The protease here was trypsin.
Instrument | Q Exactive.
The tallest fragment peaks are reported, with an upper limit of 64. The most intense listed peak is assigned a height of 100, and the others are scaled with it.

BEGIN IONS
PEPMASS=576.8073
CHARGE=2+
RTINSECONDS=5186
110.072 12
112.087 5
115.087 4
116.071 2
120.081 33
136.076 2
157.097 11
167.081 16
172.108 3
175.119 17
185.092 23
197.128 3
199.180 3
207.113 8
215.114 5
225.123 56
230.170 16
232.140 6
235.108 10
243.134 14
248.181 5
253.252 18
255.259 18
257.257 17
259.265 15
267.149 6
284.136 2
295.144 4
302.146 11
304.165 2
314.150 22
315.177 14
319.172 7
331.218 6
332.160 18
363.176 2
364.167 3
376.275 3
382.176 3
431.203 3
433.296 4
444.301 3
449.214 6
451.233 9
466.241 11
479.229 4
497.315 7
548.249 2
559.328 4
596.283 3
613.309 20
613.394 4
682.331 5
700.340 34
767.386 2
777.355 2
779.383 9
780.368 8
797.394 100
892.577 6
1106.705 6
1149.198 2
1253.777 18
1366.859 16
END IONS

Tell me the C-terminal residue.
R (arginine).

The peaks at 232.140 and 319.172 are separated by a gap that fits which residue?
The match is serine (S): gap 87.032, residue mass 87.032.

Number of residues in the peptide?
It has 10 residues.

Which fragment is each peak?
  175.12 y1 +R
  232.14 y2 +G
  319.17 y3 +S
  466.24 y4 +F
  613.31 y5 +F
  700.34 y6 +S
  797.39 y7 +P
  243.13 b2 +(+42.01)-SL
  215.11 y2-17
  302.15 y3-17
  449.21 y4-17
  596.28 y5-17
  682.33 y6-18
  779.38 y7-18
  780.37 y7-17
  225.12 b2-18
  157.10 PS-28 internal
  167.08 PS-18 internal
  185.09 PS internal
  207.11 SF-28 internal
  235.11 SF internal
  267.15 FF-28 internal
  295.14 FF internal
  314.15 PSF-18 internal
  332.16 PSF internal
  364.17 SFF-18 internal
  382.18 SFF internal
  479.23 PSFF internal
  112.09 Imm-R-17
  120.08 Imm-F

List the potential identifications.
(+42.01)-SLIPSFFSGR
Estimated confidence: confident, 99%